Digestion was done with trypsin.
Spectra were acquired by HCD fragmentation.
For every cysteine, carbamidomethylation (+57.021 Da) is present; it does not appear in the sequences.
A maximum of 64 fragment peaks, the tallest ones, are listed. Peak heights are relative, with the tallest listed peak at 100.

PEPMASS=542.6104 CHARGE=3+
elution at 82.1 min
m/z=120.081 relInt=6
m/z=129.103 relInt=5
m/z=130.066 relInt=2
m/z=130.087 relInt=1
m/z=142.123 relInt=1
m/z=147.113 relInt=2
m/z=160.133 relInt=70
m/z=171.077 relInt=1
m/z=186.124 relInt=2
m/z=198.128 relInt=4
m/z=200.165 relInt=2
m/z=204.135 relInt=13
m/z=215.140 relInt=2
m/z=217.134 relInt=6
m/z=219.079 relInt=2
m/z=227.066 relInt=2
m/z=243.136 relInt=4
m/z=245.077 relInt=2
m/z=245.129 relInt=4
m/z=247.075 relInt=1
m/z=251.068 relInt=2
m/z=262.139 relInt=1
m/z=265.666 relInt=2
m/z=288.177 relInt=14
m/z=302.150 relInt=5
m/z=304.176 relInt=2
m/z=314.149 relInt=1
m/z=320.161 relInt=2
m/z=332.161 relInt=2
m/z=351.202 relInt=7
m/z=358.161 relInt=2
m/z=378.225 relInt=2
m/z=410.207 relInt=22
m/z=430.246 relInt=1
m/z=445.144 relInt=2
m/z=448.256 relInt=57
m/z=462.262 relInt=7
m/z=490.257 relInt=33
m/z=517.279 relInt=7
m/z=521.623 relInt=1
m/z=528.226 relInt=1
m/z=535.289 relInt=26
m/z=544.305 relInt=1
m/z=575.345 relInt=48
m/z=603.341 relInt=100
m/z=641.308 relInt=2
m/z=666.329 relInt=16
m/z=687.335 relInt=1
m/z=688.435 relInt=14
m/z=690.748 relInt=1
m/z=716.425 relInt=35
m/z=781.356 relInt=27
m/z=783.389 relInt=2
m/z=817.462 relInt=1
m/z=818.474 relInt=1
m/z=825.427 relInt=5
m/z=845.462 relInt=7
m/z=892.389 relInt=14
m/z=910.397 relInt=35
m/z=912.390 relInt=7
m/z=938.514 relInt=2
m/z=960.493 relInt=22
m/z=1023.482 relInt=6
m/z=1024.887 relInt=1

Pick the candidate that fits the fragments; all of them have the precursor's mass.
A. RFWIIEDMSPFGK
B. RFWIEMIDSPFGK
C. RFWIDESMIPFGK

Answer: A

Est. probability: 0.99
Marked peaks: 603.34 is b4 | 448.26 is y4 | 575.35 is a4 | 910.40 is y8 | 716.43 is b5 | 490.26 is b3 | 781.36 is y7 | 535.29 is y5 | 960.49 is b7 | 666.33 is y6 | 688.44 is a5 | 892.39 is y8-H2O | 204.14 is y2 | 351.20 is y3 | 845.46 is b6 | 462.26 is a3 | 517.28 is y5-H2O | 120.08 is imm F | 1023.48 is y9 | 217.13 is internal PF-CO | 129.10 is y1-H2O | 302.15 is internal PFG | 243.14 is internal IE | 245.13 is internal PF | 227.07 is internal ED-H2O | 147.11 is y1 | 219.08 is internal MS | 215.14 is internal IE-CO | 245.08 is internal ED | 304.18 is b2 | 358.16 is internal IED | 186.12 is y2-H2O | 332.16 is internal SPF | 130.09 is y1-NH3 | 430.25 is y4-H2O | 247.08 is internal DM | 314.15 is internal SPF-H2O